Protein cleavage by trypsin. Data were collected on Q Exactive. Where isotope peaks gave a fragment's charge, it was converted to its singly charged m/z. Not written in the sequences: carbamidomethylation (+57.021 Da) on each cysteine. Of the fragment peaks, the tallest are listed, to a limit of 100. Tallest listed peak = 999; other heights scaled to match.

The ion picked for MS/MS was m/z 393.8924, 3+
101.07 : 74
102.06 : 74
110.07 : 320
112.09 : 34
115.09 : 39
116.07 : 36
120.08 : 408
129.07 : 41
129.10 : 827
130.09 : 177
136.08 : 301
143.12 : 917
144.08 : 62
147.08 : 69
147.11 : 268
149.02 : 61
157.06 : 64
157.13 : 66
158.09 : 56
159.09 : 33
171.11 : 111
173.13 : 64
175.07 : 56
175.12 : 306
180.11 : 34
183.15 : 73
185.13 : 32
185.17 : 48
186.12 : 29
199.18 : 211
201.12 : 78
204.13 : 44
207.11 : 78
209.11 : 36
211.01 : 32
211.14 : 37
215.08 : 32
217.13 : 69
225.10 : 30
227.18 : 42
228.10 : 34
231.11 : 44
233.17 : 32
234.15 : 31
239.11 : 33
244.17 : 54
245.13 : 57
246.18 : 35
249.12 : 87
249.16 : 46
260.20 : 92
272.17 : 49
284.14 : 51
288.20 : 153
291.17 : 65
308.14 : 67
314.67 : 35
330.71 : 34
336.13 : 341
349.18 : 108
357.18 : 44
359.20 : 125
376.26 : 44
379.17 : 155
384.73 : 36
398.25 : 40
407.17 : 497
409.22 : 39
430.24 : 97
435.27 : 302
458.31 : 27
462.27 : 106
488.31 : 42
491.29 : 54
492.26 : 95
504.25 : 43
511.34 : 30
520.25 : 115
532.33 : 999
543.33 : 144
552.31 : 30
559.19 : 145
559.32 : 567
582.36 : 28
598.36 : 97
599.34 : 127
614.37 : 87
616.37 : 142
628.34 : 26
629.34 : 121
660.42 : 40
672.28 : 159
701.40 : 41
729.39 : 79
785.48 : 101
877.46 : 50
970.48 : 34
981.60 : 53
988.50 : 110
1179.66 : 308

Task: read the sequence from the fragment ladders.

Precursor neutral mass is 1178.655 Da (m/z 393.8924, charge state 3+).

y ions: C-terminus first, starting mass water plus a proton (19.018):
y1 175.12: +156.10 = R
y2 288.20: +113.08 = L/I
y3 435.27: +147.07 = F
y4 532.33: +97.06 = P
y5 660.42: +128.09 = K
y? 981.60: +321.18 = residues left unassigned
Last y ion to MH+: 198.06 = residues left unassigned

b series, reading in from the N-terminus, initial value a proton (1.007):
b? 336.13: +335.12 = residues left unassigned
b? 407.17: +71.04 = A
b? 520.25: +113.08 = L/I

From b 336.13, y 981.60 and the neutral mass: 137.06 = H

From these steps alone: (198.06 Da)HALKPFLR. L is written for L/I.

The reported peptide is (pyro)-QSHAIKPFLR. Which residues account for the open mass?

Gap 198.06 -> (pyro)-QS (198.064)
Its calculated mass is 1178.656 Da, and the precursor gives 1178.655.

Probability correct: 99%
Interpreted peaks: immonium Q (101.07), immonium H (110.07), immonium R-NH3 (112.09), immonium F (120.08), y1-NH3 (158.09), y1 (175.12), y2 (288.20), a3 (308.14), y5++ (330.71), b3 (336.13), a4 (379.17), b4 (407.17), int SHAI (409.22), y3 (435.27), a5 (492.26), b5 (520.25), y4 (532.33), y5 (660.42), y8 (981.60), p (1179.66)